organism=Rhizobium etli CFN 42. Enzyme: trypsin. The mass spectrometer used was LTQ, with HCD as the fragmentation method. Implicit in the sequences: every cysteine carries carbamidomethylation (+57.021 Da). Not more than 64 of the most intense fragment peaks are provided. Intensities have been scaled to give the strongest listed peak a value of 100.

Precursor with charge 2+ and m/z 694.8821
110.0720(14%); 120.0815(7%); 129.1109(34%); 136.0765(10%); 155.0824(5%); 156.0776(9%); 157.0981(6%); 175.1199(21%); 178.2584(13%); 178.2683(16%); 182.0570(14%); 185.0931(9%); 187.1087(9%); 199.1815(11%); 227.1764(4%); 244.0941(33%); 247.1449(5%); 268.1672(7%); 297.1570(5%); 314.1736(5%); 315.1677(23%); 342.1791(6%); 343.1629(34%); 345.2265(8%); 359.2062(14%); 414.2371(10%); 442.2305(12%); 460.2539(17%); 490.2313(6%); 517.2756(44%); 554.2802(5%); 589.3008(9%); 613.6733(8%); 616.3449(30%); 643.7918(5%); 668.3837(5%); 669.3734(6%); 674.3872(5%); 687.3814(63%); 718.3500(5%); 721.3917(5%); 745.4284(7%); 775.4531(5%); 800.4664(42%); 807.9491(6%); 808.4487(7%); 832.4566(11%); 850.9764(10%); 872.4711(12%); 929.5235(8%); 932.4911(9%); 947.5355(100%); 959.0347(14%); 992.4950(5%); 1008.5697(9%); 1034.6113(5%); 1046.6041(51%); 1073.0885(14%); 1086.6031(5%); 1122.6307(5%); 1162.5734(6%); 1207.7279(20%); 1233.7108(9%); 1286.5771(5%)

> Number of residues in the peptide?
Residue count: 14.

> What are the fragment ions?
947.5355: y9, 687.3814: y7, 1046.6041: y10, 517.2756: y5, 800.4664: y8, 343.1629: b4, 244.0941: b3, 616.3449: y6, 315.1677: a4, 175.1199: y1, 460.2539: y4, 359.2062: y3, 442.2305: b5, 414.2371: a5, 185.0931: int(PS), 589.3008: b6, 120.0815: F immonium, 157.0981: int(VG), 342.1791: y3-NH3, 669.3734: y7-H2O, 247.1449: int(VF), 314.1736: int(DVV)

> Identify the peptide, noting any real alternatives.
GADVVFIAVGTPSR
Confidence in the match: very high

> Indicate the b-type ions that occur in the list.
b3, b4, b5 and b6.

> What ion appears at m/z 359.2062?
The peak at m/z 359.2062 is y3: the last 3 residues (PSR), charge 1+.

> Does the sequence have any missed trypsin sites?
No.